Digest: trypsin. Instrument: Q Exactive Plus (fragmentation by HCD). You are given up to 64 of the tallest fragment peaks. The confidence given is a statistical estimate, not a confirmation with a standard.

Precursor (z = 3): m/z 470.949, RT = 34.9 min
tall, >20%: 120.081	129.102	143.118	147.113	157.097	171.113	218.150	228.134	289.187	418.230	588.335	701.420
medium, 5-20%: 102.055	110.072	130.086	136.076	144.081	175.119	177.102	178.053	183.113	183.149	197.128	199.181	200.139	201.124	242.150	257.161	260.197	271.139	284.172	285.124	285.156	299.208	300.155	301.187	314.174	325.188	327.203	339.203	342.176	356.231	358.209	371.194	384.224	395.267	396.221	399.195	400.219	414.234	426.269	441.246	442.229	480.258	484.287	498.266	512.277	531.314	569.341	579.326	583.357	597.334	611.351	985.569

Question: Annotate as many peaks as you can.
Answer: imm. E at 102.055, a2 at 129.102, y1-NH3 at 130.086, internal AV-CO at 143.118, y1 at 147.113, b2 at 157.097, internal AV at 171.113, a3 at 200.139, y2-NH3 at 201.124, y2 at 218.150, b3 at 228.134, internal VGGG at 271.139, internal GGGL at 285.156, y3 at 289.187, a4 at 299.208, internal GLE at 300.155, internal LEA at 314.174, b4 at 327.203, internal GLEA at 371.194, y4-H2O at 400.219, y4 at 418.230, b5 at 426.269, y11-H2O^2 at 484.287, y5 at 531.314, a8 at 569.341, b8-H2O at 579.326, y13-H2O^2 at 583.357, y6 at 588.335, b8 at 597.334, y7 at 701.420, y11 at 985.569

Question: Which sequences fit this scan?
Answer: VGAVVGGGLLGLEAAK (99%)

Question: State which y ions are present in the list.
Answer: y1, y2, y3, y4, y5, y6, y7 and y11.

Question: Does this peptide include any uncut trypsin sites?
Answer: Count: 0.

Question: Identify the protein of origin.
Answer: Nitrite reductase large subunit (A1356_00385, A0AA91I5J4, Methylomonas koyamae), residues 148 to 163 (not unique: other genes encoding it, 1).